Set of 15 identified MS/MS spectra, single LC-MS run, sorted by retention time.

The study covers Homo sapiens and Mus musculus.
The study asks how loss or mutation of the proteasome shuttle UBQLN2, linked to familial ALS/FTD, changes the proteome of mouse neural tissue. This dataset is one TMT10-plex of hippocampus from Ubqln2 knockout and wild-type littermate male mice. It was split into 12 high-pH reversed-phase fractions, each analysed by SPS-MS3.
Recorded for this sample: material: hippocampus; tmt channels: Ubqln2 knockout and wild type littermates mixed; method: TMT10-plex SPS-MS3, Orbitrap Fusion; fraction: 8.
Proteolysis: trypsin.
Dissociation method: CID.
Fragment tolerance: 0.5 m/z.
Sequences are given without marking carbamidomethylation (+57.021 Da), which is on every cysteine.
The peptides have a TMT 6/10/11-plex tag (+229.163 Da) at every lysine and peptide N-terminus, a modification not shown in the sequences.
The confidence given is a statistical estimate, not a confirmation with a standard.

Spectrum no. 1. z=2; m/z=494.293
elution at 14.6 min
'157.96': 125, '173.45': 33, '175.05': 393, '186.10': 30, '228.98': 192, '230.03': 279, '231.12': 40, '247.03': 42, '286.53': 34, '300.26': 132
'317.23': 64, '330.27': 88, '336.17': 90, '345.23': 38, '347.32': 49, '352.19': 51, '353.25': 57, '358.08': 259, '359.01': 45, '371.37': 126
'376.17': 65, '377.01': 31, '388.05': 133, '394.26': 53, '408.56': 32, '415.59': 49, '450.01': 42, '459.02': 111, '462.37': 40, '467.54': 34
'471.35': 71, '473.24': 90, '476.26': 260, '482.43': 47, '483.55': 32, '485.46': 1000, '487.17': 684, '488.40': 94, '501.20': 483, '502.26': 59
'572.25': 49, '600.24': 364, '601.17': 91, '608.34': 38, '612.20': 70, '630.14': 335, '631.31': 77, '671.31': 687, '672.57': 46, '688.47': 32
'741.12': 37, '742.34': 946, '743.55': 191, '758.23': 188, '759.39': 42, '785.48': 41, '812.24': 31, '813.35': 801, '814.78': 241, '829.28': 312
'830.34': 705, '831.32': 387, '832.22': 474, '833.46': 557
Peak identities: 157.96 y1-NH3 | 175.05 y1 | 228.98 y2-NH3 | 317.23 y3 | 330.27 a1 | 358.08 b1 | 359.01 b1 13C | 388.05 y4 | 485.46 precursor-H2O++ | 487.17 b2 | 501.20 y5 | 502.26 y5 13C | 572.25 a3 | 600.24 b3 | 601.17 b3 13C | 612.20 y6-H2O | 630.14 y6 | 631.31 y6 13C | 671.31 b4 | 742.34 b5 | 813.35 b6
Peptide call: QEIAAAR (prob. 98%)
Intensity explained: 56%; Measured neutral mass: 986.571 Da

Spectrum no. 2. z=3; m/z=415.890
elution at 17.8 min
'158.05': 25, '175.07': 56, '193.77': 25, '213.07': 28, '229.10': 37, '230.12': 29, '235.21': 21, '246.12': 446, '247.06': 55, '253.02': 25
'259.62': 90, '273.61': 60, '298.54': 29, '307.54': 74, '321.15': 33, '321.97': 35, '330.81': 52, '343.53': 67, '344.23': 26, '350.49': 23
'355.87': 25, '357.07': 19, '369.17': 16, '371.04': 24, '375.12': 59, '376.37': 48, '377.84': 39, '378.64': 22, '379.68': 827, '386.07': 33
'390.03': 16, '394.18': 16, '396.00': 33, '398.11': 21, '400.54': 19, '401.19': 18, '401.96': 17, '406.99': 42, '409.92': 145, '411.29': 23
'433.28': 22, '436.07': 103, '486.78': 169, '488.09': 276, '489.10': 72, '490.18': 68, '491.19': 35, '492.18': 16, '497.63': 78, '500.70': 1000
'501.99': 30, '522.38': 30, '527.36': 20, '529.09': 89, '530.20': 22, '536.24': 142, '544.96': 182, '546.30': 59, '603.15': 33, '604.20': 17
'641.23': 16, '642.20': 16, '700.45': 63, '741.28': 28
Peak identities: 158.05 y1-NH3 | 175.07 y1 | 229.10 y2-NH3 | 246.12 y2 | 375.12 y3 | 379.68 b4++ | 409.92 precursor-H2O+++ | 436.07 b5++ | 500.70 b6++ | 536.24 b7++ | 546.30 b2
Peptide call: RCPDLEAR (prob. 99%)
Intensity explained: 55%; Taxon: Mus musculus; Measured neutral mass: 1244.648 Da

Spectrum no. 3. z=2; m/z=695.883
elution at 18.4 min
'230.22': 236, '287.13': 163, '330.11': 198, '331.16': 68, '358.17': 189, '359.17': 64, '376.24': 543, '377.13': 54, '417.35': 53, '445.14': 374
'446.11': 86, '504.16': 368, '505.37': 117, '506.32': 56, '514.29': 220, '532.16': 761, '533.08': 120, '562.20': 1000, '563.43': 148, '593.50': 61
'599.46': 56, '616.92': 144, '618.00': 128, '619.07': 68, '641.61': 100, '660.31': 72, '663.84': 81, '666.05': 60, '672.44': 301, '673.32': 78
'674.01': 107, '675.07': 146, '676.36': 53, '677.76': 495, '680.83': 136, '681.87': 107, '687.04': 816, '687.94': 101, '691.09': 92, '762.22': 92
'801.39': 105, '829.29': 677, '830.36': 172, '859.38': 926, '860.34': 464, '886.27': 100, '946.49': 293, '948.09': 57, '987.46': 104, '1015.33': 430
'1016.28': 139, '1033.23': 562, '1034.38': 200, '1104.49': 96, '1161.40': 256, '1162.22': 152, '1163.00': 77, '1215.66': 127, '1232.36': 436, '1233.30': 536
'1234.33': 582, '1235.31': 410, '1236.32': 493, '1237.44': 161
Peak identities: 287.13 b1 | 330.11 a2 | 358.17 b2 or y1-H2O | 376.24 y1 | 377.13 y1 13C | 417.35 a3 | 445.14 b3 | 446.11 b3 13C | 504.16 a4 | 514.29 b4-H2O | 532.16 b4 | 533.08 b4 13C | 562.20 y3 | 687.04 precursor-H2O++ | 762.22 y5 | 829.29 b7 | 830.36 b7 13C | 859.38 y6 | 860.34 y6 13C | 886.27 b8 | 946.49 y7 | 1015.33 b9 | 1016.28 b9 13C | 1033.23 y8 | 1034.38 y8 13C | 1104.49 y9
Peptide call: GASSPAEGEK (prob. 99%)
Intensity explained: 58%; Taxon: Mus musculus; Measured neutral mass: 1389.751 Da

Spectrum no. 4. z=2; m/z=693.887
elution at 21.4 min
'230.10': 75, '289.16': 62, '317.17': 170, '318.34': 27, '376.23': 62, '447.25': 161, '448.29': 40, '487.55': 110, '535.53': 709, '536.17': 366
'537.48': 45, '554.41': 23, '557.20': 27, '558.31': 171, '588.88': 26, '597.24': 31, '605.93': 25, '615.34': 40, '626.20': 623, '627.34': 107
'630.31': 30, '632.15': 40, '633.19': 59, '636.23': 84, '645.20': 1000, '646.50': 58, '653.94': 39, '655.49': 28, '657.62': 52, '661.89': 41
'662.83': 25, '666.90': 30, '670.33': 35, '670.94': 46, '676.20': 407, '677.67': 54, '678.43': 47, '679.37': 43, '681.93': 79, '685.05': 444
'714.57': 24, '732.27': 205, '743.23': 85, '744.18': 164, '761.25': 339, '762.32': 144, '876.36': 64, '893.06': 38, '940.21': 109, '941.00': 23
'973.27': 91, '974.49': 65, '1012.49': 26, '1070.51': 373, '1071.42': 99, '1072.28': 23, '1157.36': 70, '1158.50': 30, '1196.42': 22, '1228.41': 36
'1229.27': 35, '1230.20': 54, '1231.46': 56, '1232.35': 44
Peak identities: 289.16 a1 | 317.17 b1 | 376.23 y1 | 447.25 y2 | 448.29 y2 13C | 487.55 y7++ | 535.53 y8++ | 558.31 y3-H2O | 615.34 y4-H2O | 626.20 b4 | 627.34 b4 13C | 633.19 y4 | 685.05 precursor-H2O++ | 743.23 y5-H2O | 744.18 y5-NH3 | 761.25 y5 | 762.32 y5 13C | 876.36 y6 | 940.21 b7 | 973.27 y7 | 1070.51 y8 | 1071.42 y8 13C
Peptide call: SPPDQGEAK (prob. 99%)
Intensity explained: 54%; Taxon: Mus musculus; Measured neutral mass: 1385.759 Da

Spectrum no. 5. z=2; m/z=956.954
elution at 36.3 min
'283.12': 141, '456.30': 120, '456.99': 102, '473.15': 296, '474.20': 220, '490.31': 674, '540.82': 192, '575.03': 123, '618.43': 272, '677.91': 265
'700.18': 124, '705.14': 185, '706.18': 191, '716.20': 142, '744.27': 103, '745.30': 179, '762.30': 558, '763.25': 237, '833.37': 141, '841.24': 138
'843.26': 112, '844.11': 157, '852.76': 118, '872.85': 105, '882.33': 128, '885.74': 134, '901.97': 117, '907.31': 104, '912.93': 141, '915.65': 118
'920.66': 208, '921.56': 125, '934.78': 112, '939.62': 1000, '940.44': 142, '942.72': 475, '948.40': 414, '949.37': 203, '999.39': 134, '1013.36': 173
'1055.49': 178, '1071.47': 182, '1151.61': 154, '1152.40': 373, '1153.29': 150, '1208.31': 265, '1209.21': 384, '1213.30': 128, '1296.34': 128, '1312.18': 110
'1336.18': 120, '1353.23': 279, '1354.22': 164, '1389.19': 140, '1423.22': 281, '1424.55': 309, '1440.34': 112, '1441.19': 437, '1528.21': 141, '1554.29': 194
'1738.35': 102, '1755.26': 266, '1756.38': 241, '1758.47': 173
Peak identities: 473.15 y4 | 490.31 b2 | 618.43 b4 | 705.14 b5 | 744.27 b6-H2O | 762.30 b6 | 763.25 b6 13C | 841.24 b7-H2O | 843.26 y8 | 882.33 y9-H2O | 1013.36 b9 | 1151.61 y12 | 1208.31 y13
Peptide call: MEAGSGPPGGPGSESPNR (prob. 90%)
Intensity explained: 24%; Measured neutral mass: 1911.893 Da

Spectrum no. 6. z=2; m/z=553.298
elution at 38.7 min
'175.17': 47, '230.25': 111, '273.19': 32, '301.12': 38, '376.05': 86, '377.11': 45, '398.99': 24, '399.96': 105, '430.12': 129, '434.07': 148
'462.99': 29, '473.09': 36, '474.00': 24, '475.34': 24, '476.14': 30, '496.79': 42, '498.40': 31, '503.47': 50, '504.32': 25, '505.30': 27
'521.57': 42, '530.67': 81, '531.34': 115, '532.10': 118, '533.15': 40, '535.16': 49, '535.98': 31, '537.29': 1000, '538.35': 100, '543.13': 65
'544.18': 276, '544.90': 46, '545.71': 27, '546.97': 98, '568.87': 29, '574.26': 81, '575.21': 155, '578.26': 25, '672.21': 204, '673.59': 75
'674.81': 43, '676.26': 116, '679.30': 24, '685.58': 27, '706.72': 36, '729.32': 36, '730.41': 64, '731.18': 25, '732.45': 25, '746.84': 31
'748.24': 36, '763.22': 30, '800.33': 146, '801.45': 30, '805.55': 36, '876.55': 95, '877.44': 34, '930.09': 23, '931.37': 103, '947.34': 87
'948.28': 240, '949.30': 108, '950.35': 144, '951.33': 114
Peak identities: 301.12 b1 | 430.12 b2 | 434.07 y3 | 544.18 precursor-H2O++ | 672.21 b4 | 676.26 y5 | 800.33 b5 | 801.45 b5 13C | 931.37 b6
Peptide call: AELEQMR (prob. 95%)
Intensity explained: 22%; Taxon: Mus musculus; Measured neutral mass: 1104.581 Da

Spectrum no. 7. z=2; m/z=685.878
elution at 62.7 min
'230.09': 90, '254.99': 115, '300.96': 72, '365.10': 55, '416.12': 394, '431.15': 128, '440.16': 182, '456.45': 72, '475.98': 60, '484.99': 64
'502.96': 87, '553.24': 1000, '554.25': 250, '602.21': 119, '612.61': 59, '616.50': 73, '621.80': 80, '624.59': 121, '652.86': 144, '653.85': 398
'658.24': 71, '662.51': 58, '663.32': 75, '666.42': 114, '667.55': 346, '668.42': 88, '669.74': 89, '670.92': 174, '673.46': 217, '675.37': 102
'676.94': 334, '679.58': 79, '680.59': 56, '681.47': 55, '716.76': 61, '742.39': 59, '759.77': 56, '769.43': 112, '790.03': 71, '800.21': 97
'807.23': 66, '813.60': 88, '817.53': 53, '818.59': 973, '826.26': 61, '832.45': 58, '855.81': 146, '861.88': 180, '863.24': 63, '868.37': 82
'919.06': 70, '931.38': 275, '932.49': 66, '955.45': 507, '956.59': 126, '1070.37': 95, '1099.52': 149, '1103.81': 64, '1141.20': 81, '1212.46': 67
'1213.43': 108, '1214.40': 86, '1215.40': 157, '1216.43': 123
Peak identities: 254.99 y2-NH3 | 416.12 b2 | 440.16 y4 | 553.24 y5 | 554.25 y5 13C | 602.21 b4 | 676.94 precursor-H2O++ | 769.43 y7 | 800.21 b6-H2O | 868.37 y8 | 931.38 b7 | 932.49 b7 13C | 955.45 y9 | 956.59 y9 13C | 1070.37 y10 | 1099.52 b9
Peptide call: ADSVSELPAPR (prob. 99%)
Intensity explained: 41%; Measured neutral mass: 1369.741 Da

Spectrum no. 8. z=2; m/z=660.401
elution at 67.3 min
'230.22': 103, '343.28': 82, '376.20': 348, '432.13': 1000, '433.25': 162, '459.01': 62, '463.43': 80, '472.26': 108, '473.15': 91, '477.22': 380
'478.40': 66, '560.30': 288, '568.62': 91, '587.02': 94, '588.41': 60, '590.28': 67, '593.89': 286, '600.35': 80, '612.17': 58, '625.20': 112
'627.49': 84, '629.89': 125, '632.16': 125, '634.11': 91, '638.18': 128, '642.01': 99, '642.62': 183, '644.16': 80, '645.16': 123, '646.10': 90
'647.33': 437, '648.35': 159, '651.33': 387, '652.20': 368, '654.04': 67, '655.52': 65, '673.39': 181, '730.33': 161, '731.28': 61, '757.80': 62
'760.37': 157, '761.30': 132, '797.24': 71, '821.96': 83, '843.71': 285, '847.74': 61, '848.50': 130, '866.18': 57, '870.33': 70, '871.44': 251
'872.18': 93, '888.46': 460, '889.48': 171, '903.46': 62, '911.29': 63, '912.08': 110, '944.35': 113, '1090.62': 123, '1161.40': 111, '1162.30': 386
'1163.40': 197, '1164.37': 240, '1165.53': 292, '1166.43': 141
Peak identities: 376.20 y1 | 432.13 b2 | 433.25 b2 13C | 477.22 y2 | 478.40 y2 13C | 560.30 b3 | 590.28 y3 | 647.33 y4 | 648.35 y4 13C | 651.33 precursor-H2O++ | 673.39 b4 | 730.33 b5 | 731.28 b5 13C | 760.37 y5 | 871.44 y6-NH3 | 888.46 y6 | 889.48 y6 13C | 944.35 b7
Peptide call: SDQLGITK (prob. 99%)
Intensity explained: 46%; Measured neutral mass: 1318.787 Da

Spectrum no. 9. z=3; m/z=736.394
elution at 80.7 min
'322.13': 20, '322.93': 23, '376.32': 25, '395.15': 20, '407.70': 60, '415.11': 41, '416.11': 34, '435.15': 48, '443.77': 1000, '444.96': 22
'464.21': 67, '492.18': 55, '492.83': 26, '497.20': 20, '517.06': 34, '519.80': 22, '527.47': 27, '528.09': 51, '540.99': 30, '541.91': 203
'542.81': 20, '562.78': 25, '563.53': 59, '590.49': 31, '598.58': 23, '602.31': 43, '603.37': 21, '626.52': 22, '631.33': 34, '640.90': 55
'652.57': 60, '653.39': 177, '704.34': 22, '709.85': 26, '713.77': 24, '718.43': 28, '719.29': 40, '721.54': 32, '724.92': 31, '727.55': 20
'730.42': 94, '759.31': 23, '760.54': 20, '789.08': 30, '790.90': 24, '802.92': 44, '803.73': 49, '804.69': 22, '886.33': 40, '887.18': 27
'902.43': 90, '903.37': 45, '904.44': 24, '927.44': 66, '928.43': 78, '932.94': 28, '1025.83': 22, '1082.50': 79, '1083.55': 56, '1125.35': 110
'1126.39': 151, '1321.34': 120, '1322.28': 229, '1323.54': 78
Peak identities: 443.77 b6++ | 464.21 y9++ | 497.20 b3-NH3 | 517.06 y5 | 541.91 b8++ | 640.90 b10++ | 724.92 b12++ | 730.42 precursor-H2O+++ | 759.31 y7 | 886.33 b6 | 887.18 b6 13C | 902.43 y18-H2O++ | 927.44 y9 | 1082.50 b8 | 1083.55 b8 13C | 1125.35 y11 | 1321.34 y13
Peptide call: RAGEQDPVPTPAELTSPGR (prob. 99%)
Intensity explained: 51%; Taxon: Mus musculus; Measured neutral mass: 2206.160 Da

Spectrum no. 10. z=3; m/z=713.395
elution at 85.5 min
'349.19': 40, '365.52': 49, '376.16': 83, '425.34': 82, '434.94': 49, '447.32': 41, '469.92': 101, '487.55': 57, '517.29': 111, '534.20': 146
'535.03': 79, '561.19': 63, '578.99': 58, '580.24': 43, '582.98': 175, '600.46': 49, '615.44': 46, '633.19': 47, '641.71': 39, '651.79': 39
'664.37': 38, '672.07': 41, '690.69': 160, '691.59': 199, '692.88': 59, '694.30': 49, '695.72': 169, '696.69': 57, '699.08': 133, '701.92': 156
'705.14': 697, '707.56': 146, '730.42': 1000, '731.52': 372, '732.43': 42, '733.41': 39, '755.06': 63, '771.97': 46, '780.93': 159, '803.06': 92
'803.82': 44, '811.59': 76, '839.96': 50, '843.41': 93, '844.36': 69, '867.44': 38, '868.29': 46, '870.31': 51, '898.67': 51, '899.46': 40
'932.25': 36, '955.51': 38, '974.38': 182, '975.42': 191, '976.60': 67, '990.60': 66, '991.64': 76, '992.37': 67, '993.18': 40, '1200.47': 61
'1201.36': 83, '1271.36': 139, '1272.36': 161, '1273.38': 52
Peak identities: 376.16 y1 | 447.32 y2 | 469.92 y7++ | 517.29 b3 | 534.20 y3 | 582.98 y9++ | 695.72 b11-H2O++ | 705.14 b11++ | 707.56 precursor-H2O+++ | 730.42 y5 | 731.52 y5 13C | 803.06 b13++ | 843.41 b6 | 867.44 y6 | 974.38 b7 | 1200.47 b9
Peptide call: LSSPTQMPEAHPVSAK (prob. 99%)
Intensity explained: 51%; Taxon: Mus musculus; Measured neutral mass: 2137.163 Da

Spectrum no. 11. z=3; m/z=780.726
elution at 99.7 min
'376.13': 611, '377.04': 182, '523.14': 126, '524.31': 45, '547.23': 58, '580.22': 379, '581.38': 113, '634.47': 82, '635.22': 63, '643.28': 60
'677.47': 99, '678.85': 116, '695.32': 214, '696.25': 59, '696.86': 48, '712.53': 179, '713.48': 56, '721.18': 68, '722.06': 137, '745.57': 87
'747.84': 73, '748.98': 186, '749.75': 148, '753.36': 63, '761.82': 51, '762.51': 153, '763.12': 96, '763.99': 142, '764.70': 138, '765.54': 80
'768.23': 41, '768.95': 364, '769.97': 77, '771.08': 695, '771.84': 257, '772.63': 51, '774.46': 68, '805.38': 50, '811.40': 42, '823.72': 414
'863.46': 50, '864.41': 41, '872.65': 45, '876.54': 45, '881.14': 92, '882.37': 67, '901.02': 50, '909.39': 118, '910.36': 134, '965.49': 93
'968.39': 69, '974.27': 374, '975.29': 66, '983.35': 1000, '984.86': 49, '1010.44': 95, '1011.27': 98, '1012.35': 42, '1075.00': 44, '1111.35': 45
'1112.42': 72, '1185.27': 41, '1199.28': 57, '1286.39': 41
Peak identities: 376.13 y1 | 377.04 y1 13C | 523.14 y2 | 524.31 y2 13C | 547.23 b9-H2O++ | 580.22 y3 | 581.38 y3 13C | 634.47 b11-H2O++ | 643.28 b11++ | 695.32 y4 | 696.25 y4 13C | 771.08 b14-H2O++ | 823.72 b15++ | 863.46 y6-H2O | 881.14 b16++ or y6 | 909.39 b17++ | 968.39 y7 | 974.27 b18-H2O++ | 983.35 b18++ | 1010.44 b8 | 1111.35 b9
Peptide call: MSSSTSSLTSSSSVSDGFK (prob. 99%)
Intensity explained: 55%; Taxon: Mus musculus; Measured neutral mass: 2339.156 Da

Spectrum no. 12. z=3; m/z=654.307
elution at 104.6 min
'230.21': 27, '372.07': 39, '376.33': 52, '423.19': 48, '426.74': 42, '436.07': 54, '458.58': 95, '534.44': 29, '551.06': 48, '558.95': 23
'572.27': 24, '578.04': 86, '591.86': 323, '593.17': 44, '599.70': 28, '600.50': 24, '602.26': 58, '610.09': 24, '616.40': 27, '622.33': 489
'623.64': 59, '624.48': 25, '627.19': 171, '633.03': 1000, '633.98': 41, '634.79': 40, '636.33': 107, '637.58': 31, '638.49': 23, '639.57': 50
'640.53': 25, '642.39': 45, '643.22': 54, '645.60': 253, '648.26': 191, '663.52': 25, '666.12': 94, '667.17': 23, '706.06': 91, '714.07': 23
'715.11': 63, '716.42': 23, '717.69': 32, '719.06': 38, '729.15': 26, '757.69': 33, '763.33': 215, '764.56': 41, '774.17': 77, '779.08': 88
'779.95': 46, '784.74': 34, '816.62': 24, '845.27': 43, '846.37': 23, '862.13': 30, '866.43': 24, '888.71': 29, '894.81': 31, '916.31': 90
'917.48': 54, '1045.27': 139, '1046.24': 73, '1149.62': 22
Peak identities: 436.07 y3 | 458.58 y7++ | 551.06 y4 | 591.86 b8++ | 627.19 b3 | 666.12 y5 | 667.17 y5 13C | 706.06 b10++ | 763.33 b11++ | 774.17 b4 | 779.08 y6 | 779.95 y6 13C | 845.27 b5 | 846.37 b5 13C | 916.31 b6 or y7 | 1045.27 y8 | 1046.24 y8 13C
Peptide call: SFYFAAEHLDDM(ox)NR (prob. 99%)
Intensity explained: 32%; Measured neutral mass: 1959.899 Da

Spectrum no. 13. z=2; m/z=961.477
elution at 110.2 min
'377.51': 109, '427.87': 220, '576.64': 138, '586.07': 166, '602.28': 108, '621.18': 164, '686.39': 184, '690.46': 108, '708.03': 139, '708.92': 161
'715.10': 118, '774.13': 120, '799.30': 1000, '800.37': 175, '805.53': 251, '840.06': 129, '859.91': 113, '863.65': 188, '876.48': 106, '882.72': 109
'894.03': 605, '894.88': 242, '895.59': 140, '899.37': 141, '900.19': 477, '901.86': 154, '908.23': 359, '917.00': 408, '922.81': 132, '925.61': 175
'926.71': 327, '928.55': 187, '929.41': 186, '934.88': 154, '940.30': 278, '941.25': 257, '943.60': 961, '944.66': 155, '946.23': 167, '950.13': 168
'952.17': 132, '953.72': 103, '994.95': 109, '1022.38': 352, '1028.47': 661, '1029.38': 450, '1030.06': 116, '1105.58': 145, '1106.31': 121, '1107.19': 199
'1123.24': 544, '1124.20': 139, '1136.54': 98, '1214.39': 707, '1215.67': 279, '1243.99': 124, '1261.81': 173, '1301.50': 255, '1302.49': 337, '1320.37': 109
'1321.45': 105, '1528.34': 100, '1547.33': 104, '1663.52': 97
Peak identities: 621.18 y7 | 686.39 b4 | 708.03 y8 | 799.30 b5 | 800.37 b5 13C | 894.03 y9 | 894.88 y9 13C | 900.19 b6 | 952.17 precursor-H2O++ | 1022.38 y10 | 1028.47 b7 | 1029.38 b7 13C | 1106.31 y11-NH3 | 1123.24 y11 | 1124.20 y11 13C | 1214.39 b8 | 1301.50 b9
Peptide call: LNTQITQWSGSTDGNA (prob. 90%)
Intensity explained: 42%; Taxon: Mus musculus; Measured neutral mass: 1920.939 Da

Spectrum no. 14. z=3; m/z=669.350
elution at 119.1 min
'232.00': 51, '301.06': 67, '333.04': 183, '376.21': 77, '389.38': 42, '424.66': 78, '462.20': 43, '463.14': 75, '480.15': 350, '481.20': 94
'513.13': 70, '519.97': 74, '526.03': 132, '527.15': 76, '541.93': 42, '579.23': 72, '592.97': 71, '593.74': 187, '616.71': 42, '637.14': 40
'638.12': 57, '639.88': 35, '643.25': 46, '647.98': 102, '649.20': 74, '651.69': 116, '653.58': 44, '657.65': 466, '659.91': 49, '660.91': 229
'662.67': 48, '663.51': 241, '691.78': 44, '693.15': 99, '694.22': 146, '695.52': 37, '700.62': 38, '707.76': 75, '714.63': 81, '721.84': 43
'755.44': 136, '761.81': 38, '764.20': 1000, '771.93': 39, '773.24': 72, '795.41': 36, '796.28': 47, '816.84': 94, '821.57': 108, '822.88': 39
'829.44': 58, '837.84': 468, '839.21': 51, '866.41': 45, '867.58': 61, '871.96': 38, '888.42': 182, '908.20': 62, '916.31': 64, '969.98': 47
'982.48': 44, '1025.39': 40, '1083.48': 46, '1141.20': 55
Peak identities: 232.00 y2 | 301.06 b1 | 333.04 y3 | 480.15 y4 | 481.20 y4 13C | 513.13 y9++ | 526.03 b4 | 579.23 y5 | 593.74 b11++ | 657.65 b12++ | 663.51 precursor-H2O+++ | 693.15 y6 | 694.22 b6 | 714.63 b13++ | 764.20 b14++ | 795.41 b7 | 821.57 y7 | 837.84 b15++ | 866.41 b8 | 888.42 b16++ | 916.31 b17++ | 1025.39 y9
Peptide call: APGAPATADGFQNVFTGR (prob. 99%)
Intensity explained: 61%; Taxon: Mus musculus; Measured neutral mass: 2005.028 Da

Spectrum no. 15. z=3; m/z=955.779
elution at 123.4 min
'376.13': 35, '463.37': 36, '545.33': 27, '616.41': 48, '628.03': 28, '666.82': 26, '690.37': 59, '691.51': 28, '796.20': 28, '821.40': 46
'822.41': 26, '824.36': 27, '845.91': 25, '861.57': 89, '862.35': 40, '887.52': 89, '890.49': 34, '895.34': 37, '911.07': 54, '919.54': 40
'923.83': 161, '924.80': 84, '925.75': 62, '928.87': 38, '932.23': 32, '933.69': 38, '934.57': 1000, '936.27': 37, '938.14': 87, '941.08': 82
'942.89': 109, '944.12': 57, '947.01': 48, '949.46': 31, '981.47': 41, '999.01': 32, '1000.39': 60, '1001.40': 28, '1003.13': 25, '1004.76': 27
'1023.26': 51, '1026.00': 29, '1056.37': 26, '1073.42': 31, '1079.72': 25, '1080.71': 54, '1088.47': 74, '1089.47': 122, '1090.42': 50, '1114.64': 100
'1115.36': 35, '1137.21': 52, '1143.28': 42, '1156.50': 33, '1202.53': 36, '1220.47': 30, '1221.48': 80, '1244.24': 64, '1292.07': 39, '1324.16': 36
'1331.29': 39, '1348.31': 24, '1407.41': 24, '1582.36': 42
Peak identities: 545.33 y7++ | 690.37 y4 | 691.51 y4 13C | 821.40 y5 | 822.41 y5 13C | 887.52 b7 | 934.57 y6-H2O | 1073.42 b8 | 1088.47 b17++ | 1089.47 y7 | 1090.42 y7 13C | 1220.47 b9
Peptide call: DAAEAEAWM(ox)GEQELHMMGQEK (prob. 98%)
Intensity explained: 39%; Measured neutral mass: 2864.315 Da